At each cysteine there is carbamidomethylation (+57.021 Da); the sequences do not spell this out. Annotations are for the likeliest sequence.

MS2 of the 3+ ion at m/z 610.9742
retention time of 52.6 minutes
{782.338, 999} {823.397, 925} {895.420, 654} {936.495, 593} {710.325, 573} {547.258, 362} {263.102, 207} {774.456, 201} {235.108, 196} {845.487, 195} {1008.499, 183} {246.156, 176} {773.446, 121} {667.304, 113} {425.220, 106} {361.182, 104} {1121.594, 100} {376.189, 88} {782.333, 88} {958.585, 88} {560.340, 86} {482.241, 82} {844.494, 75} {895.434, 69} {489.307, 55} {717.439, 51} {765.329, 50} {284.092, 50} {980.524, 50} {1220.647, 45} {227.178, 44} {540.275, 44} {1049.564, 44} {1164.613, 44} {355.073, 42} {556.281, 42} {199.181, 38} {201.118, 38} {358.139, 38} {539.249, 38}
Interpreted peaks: 246.16 = y(2) +AR, 361.18 = y(3) +D, 547.26 = y(4) +W, 710.33 = y(5) +Y, 823.40 = y(6) +L, 936.50 = y(7) +I, 1049.56 = y(8) +I, 1164.61 = y(9) +D, 425.22 = b(4), 482.24 = b(5) +G, 539.25 = b(6) +G, 667.30 = b(7) +Q, 782.34 = b(8) +D, 895.43 = b(9) +I, 1008.50 = b(10) +I, 1121.59 = b(11) +L, 765.33 = b(8)-NH3, 980.52 = a(10), 199.18 = internal II-CO, 227.18 = internal II, 358.14 = internal GGQD
Possible sequences:
* HSSLGGQDIILYWDAR - confident
Elemental formula: C82H123N23O25; Calculated monoisotopic mass: 1829.9060 Da; Intensity explained: 67%

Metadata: The protein sample was treated with trypsin for digestion.